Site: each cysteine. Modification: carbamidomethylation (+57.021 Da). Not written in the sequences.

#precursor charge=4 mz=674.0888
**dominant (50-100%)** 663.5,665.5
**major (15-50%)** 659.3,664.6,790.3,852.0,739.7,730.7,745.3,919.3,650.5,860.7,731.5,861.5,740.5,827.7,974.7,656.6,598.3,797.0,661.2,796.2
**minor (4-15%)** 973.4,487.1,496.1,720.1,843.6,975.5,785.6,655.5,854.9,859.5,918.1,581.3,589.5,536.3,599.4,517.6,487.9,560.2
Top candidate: LRHEFHK[Carbamyl]WSTIIENNFQEGHK [0.80]
Measured neutral mass: 2692.326 Da
What each peak is: 536.3 is b4+ | 589.5 is b8++ | 598.3 is y5+ | 745.3 is y6+ | 852.0 is y14++ or b13-H2O++ | 859.5 is y7+ | 918.1 is b14++ | 973.4 is y8+

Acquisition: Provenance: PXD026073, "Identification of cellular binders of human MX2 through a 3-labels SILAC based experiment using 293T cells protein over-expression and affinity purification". The sample under study is from Homo sapiens. Digest: trypsin. What were the spectra measured on? LTQ Orbitrap Velos. The fragment scans are low resolution (about ±0.5 m/z).